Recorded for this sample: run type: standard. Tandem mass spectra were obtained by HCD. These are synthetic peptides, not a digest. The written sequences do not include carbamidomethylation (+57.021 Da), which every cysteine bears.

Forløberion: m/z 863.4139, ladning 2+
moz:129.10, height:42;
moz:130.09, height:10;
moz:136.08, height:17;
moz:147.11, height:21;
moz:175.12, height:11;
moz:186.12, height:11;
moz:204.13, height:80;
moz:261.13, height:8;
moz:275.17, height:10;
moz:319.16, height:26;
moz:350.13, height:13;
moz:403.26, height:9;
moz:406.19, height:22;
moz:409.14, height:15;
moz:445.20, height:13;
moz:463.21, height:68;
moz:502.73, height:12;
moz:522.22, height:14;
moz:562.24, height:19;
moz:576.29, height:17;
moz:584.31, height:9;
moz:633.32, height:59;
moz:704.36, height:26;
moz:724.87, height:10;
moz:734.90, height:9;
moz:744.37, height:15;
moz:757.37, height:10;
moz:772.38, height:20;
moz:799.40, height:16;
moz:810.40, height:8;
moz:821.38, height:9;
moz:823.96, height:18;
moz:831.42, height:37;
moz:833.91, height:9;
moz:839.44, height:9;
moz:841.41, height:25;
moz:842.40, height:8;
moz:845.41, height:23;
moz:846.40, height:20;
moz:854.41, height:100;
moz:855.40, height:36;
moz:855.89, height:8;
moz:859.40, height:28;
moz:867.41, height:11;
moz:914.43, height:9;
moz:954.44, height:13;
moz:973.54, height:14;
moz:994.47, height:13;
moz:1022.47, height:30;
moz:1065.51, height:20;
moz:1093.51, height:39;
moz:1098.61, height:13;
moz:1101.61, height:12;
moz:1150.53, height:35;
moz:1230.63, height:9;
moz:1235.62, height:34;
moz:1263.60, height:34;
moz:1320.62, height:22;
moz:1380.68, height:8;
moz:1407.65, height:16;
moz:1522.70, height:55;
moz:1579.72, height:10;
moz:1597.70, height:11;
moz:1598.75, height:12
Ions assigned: 147.11 -> y1; 204.13 -> y2; 319.16 -> y3; 406.19 -> y4; 463.21 -> y5; 576.29 -> y6; 633.32 -> y7; 704.36 -> y8; 867.41 -> y9; 954.44 -> y10; 562.24 -> b5; 772.38 -> b7; 859.40 -> b8; 1022.47 -> b9; 1093.51 -> b10; 1150.53 -> b11; 1263.60 -> b12; 1320.62 -> b13; 1407.65 -> b14; 1522.70 -> b15; 1579.72 -> b16; 129.10 -> y1-H2O; 130.09 -> y1-NH3; 186.12 -> y2-H2O; 445.20 -> y5-H2O; 841.41 -> b8-H2O; 502.73 -> b9-H2O++; 831.42 -> a8; 994.47 -> a9; 1065.51 -> a10; 1235.62 -> a12; 854.41 -> precursor-H2O++; 136.08 -> immonium Y
Interpretation: RASCSPLSYAGLGSDGK, probability 99%
PTMs: only the fixed ones
Formula: C71H116N22O26S
Matched intensity: 72%
Precursor neutral mass: 1724.813 Da
Order not fixed by the main ion series: R1-S5, P6-L7